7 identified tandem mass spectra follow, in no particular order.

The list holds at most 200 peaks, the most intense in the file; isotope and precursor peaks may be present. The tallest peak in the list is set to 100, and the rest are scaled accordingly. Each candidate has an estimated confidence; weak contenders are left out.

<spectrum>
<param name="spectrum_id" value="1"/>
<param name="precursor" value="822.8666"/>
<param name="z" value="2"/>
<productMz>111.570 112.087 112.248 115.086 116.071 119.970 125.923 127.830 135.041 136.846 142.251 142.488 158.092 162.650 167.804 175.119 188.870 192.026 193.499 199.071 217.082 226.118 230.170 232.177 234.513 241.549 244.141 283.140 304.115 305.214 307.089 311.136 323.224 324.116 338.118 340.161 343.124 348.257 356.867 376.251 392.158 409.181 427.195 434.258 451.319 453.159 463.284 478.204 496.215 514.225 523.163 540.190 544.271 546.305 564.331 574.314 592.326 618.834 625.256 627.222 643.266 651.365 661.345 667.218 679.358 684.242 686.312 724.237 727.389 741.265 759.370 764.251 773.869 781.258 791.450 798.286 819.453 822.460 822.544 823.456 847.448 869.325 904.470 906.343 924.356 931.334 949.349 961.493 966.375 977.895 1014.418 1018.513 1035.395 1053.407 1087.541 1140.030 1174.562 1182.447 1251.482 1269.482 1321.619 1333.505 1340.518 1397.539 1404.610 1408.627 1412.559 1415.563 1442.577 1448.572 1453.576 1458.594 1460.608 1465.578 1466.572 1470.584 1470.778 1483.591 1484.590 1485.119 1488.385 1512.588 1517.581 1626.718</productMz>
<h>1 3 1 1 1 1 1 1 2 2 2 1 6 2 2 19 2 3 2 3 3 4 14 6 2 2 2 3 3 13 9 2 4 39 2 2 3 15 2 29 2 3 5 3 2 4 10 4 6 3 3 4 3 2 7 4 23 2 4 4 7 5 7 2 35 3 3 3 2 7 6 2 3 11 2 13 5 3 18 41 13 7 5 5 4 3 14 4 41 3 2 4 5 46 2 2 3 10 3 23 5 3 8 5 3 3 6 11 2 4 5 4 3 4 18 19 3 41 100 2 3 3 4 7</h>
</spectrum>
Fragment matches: y1 = 175.119 | y2 = 324.116 | y3 = 453.159 | y4 = 540.190 | y5 = 627.222 | y6 = 684.242 | y7 = 741.265 | y8 = 798.286 | y9 = 869.325 | y10 = 966.375 | y11 = 1053.407 | y12 = 1182.447 | y13 = 1269.482 | b1 = 376.251 | b2 = 463.284 | b3 = 592.326 | b4 = 679.358 | b6 = 847.448 | b7 = 904.470 | b8 = 961.493 | b9 = 1018.513 | b12 = 1321.619 | y1-NH3 = 158.092 | y2-NH3 = 307.089 | y4-NH3 = 523.163 | y6-NH3 = 667.218 | y7-NH3 = 724.237 | y8-NH3 = 781.258 | y10-NH3 = 949.349 | y11-H2O = 1035.395 | y13-H2O = 1251.482 | b3-H2O = 574.314 | b4-H2O = 661.345 | b10-H2O = 1087.541 | b11-H2O = 1174.562 | a1 = 348.257 | a3 = 564.331 | a4 = 651.365 | a6 = 819.453 | int SE-H2O = 199.071 | int SE = 217.082 | int PAG = 226.118 | int PAGG = 283.140 | int SES = 304.115 | int PAGGG = 340.161 | int PAGGGS = 427.195 | immonium R-NH3 = 112.087 | intact tag = 305.214
Rank 1: [+304.2071]-ASESPAGGGSSEC[+45.9877]R
Reliability: 90%
Observed mass: 1643.719 Da

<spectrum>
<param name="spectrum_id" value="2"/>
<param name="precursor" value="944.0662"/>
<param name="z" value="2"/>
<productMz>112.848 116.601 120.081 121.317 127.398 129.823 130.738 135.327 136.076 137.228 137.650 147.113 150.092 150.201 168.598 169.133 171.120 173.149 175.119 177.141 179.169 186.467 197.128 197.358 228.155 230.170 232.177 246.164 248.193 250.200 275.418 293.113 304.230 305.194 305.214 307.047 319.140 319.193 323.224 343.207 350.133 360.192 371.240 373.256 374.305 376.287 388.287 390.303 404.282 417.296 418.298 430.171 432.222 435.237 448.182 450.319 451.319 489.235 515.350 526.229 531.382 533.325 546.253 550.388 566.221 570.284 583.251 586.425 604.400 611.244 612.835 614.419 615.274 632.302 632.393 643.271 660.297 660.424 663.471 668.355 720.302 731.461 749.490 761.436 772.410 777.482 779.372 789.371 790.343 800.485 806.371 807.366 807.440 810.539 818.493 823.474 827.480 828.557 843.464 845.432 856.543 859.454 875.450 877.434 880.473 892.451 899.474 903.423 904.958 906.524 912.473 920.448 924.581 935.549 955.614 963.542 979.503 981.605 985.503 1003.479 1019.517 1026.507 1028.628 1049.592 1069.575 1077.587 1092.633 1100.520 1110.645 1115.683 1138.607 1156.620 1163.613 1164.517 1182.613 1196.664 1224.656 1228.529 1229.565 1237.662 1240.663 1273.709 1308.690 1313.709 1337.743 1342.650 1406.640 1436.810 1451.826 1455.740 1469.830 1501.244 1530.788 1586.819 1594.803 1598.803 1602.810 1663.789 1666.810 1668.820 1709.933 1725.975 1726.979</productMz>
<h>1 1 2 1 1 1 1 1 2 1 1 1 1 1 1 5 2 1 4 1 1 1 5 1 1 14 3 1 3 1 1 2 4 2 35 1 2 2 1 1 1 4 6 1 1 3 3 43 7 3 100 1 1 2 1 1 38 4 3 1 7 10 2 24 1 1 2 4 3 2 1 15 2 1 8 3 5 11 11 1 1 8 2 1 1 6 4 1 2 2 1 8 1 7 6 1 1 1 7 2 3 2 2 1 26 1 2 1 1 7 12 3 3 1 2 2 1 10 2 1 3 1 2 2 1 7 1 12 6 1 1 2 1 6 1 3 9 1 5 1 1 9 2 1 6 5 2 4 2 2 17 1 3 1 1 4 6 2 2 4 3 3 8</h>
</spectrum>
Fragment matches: y1 = 451.319 | y2 = 550.388 | y3 = 663.471 | y4 = 810.539 | y5 = 924.581 | y6 = 981.605 | y7 = 1110.645 | y8 = 1273.709 | y10 = 1469.830 | b1 = 418.298 | b2 = 515.350 | b3 = 614.419 | b4 = 777.482 | b5 = 906.524 | b6 = 963.542 | b7 = 1077.587 | b8 = 1224.656 | b9 = 1337.743 | b10 = 1436.810 | y7-H2O = 1092.633 | y10-H2O = 1451.826 | a1 = 390.303 | a3 = 586.425 | a4 = 749.490 | a7 = 1049.592 | a8 = 1196.664 | precursor-NH3++ = 935.549 | int PV-CO = 169.133 | int PV = 197.128 | int YE = 293.113 | int GNF = 319.140 | int YEG = 350.133 | int PVY = 360.192 | int GNFI = 432.222 | int EGNF = 448.182 | int PVYE = 489.235 | int PVYEG = 546.253 | int PVYEGN = 660.297 | immonium F = 120.081 | immonium Y = 136.076 | intact tag = 305.214
Rank 1: [+304.2071]-LPVYEGNFIVK[+304.2071]
Reliability: 99%
Mods: a TMTpro tag on the N-terminus and a TMTpro tag on K11; Calculated mass: 1886.1163 Da; Bond coverage: 10 of 10; Observed mass: 1886.118 Da

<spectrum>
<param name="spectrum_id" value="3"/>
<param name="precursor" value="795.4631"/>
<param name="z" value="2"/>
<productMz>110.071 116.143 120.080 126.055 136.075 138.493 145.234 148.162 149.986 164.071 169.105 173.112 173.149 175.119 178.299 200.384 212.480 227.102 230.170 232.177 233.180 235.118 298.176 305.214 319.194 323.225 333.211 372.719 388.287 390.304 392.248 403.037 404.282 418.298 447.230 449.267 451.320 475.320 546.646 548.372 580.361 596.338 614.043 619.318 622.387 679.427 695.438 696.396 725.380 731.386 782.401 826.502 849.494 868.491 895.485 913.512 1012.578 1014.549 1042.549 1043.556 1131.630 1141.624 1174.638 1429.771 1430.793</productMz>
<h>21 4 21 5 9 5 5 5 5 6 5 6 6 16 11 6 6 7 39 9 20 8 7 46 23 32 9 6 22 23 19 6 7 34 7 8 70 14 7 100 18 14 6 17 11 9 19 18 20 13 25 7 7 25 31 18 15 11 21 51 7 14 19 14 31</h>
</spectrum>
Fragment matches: y1 = 451.320 | y2 = 548.372 | y3 = 695.438 | b1 = 392.248 | b2 = 449.267 | b3 = 596.338 | b4 = 725.380 | b5 = 782.401 | b6 = 895.485 | b7 = 1042.549 | immonium F = 120.080 | intact tag = 305.214
Rank 1: [+304.2071]-SGFEGLFPK[+304.2071]
Reliability: 99%
Mods: a TMTpro tag on the N-terminus and a TMTpro tag on K9; Calculated mass: 1588.9110 Da; Bond coverage: 8 of 8; Observed mass: 1588.912 Da

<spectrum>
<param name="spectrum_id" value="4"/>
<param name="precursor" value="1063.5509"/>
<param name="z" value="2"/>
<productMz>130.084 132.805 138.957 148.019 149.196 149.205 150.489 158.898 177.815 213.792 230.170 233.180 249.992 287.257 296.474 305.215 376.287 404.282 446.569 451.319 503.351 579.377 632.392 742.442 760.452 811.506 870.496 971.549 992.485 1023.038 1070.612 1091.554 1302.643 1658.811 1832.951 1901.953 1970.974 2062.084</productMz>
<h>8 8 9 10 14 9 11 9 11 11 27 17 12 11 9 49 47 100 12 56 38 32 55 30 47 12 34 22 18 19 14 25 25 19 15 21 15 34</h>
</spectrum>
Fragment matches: y1 = 451.319 | y2 = 579.377 | y3 = 742.442 | y4 = 870.496 | y5 = 971.549 | y6 = 1070.612 | b1 = 404.282 | b2 = 503.351 | b3 = 632.392 | b4 = 760.452 | y8-CH4SO = 1302.643 | y11-CH4SO = 1658.811 | b6-CH4SO = 992.485 | b7-CH4SO = 1091.554 | a1 = 376.287 | intact tag = 305.215
Rank 1: [+304.2071]-VVEQM[+15.9949]C[+45.9877]VTQYQK[+304.2071]
Reliability: 90%
Observed mass: 2125.087 Da

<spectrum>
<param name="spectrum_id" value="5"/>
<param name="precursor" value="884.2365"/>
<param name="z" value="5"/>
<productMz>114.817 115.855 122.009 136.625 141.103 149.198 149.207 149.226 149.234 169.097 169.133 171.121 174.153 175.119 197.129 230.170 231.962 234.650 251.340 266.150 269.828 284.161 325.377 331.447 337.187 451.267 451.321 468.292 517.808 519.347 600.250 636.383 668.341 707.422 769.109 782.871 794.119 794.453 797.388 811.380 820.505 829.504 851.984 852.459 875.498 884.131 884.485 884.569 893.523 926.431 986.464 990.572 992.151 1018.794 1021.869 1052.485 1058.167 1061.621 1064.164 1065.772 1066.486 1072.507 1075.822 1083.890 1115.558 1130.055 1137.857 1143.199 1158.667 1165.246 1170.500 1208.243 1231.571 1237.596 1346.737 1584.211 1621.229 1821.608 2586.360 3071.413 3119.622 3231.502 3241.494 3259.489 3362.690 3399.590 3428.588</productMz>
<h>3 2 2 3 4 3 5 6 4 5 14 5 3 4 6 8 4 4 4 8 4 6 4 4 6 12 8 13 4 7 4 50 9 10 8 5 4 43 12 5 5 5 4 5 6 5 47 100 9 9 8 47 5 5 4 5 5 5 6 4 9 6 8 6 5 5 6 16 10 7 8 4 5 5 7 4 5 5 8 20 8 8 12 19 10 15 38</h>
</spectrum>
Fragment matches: y1 = 175.119 | y4 = 468.292 | y4++ = 234.650 | y6 = 636.383 | y7 = 707.422 | y8 = 794.453 | y9 = 893.523 | y10 = 990.572 | y11 = 1061.621 | y12 = 1158.667 | y14 = 1346.737 | y33 = 3362.690 | b2 = 519.347 | b3 = 668.341 | b4 = 797.388 | b5 = 926.431 | b7 = 1170.500 | b25 = 3071.413 | b26+++ = 1058.167 | b27 = 3259.489 | b29+++ = 1143.199 | b32+++ = 1237.596 | y4-NH3 = 451.267 | b27-H2O = 3241.494 | a27 = 3231.502 | int PA-CO = 141.103 | int PA = 169.097 | int PV-CO = 169.133 | int PV = 197.129 | int PAP = 266.150 | int PVS = 284.161 | int APAP = 337.187
Rank 1: [+304.2071]-TLC[+45.9877]EEEDEGHIRPQQAAARPSSAEDTSPAPVSAPAPPVR
Reliability: 90%
Observed mass: 4416.146 Da

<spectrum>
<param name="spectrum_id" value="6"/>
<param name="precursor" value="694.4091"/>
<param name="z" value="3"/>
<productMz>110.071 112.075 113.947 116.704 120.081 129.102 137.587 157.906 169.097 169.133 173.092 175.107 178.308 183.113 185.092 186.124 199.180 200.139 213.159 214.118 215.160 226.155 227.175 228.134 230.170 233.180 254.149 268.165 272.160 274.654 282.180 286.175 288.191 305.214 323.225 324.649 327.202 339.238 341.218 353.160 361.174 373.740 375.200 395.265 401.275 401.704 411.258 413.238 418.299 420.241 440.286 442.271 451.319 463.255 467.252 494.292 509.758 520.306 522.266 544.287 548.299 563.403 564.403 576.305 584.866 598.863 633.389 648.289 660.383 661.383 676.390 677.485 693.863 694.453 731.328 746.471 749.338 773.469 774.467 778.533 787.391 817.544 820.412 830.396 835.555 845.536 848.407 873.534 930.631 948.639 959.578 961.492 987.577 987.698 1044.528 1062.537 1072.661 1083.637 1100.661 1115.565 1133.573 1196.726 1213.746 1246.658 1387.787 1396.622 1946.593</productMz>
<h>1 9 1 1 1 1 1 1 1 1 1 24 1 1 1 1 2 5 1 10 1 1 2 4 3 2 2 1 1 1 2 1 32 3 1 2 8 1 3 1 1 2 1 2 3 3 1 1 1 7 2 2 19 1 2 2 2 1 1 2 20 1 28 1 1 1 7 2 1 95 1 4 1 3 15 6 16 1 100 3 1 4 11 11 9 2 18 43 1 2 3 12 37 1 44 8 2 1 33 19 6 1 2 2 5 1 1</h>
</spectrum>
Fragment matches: y1 = 451.319 | y2 = 564.403 | y3 = 677.485 | y4 = 778.533 | y5 = 835.555 | y6 = 948.639 | b1 = 442.271 | b3 = 648.289 | b3++ = 324.649 | b4 = 749.338 | b5 = 848.407 | b6 = 961.492 | b7 = 1062.537 | b8 = 1133.573 | b9 = 1246.658 | y5-H2O = 817.544 | y6-H2O = 930.631 | b4-H2O = 731.328 | b5-H2O = 830.396 | b7-H2O = 1044.528 | b8-H2O = 1115.565 | a5 = 820.412 | int LGT-H2O = 254.149 | int LTA-H2O = 268.165 | int LGT = 272.160 | int LTA = 286.175 | immonium H = 110.071 | intact tag = 305.214
Rank 1: [+304.2071]-HGC[+45.9877]TVLTALGTILK[+304.2071]
Reliability: 90%
Observed mass: 2080.205 Da

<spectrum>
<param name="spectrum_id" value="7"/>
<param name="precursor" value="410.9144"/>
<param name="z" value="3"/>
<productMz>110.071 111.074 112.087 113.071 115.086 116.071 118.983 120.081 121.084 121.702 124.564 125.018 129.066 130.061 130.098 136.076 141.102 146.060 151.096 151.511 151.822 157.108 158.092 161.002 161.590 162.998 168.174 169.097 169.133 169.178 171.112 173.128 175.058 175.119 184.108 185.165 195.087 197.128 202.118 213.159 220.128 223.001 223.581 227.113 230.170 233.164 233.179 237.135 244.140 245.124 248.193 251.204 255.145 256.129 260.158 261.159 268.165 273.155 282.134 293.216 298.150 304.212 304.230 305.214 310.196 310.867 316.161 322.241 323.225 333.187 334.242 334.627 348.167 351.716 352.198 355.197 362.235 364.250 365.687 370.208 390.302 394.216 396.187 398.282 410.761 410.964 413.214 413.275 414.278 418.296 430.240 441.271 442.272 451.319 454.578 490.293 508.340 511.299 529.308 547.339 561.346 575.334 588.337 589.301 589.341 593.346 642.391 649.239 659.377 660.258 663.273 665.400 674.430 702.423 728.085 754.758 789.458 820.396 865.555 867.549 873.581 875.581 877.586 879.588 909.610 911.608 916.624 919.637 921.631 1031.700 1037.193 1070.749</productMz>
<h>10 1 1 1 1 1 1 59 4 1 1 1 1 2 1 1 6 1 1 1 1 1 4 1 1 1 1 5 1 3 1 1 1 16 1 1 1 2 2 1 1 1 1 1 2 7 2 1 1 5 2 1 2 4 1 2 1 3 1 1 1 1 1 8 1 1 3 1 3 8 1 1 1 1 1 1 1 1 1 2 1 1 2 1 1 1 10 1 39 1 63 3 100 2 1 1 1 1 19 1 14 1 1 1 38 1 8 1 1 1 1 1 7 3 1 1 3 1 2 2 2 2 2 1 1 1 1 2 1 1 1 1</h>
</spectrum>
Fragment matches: y1 = 175.119 | y3 = 333.187 | y4 = 430.240 | y5 = 529.308 | y6 = 642.391 | y7 = 789.458 | b1 = 442.272 | b2 = 589.341 | b3 = 702.423 | b3++ = 351.716 | y1-H2O = 157.108 | y1-NH3 = 158.092 | y2-H2O = 244.140 | y2-NH3 = 245.124 | y3-NH3 = 316.161 | y4-NH3 = 413.214 | y5-H2O = 511.299 | a1 = 414.278 | a2 = 561.346 | a3 = 674.430 | int PA-CO = 141.102 | int PA = 169.097 | int VP-CO = 169.133 | int IV-CO = 185.165 | int VP = 197.128 | int IV = 213.159 | int FI-CO = 233.164 | int PAS = 256.129 | int FI = 261.159 | int VPA = 268.165 | int VPAS = 355.197 | immonium H = 110.071 | immonium R-NH3 = 112.087 | immonium F = 120.081 | intact tag = 305.214 | immonium H M+1 = 111.074 | immonium F M+1 = 121.084
Rank 1: [+304.2071]-HFIVPASR
Reliability: 99%
Mods: a TMTpro tag on the N-terminus; Calculated mass: 1229.7205 Da; Bond coverage: 6 of 7; Observed mass: 1229.721 Da

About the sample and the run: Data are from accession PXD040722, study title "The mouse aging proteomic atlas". The material is from Mus musculus. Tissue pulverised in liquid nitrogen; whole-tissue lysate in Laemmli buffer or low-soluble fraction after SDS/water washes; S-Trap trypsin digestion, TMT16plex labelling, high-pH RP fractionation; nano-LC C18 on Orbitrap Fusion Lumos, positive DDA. The digestion used trypsin. Instrument: Orbitrap Fusion Lumos.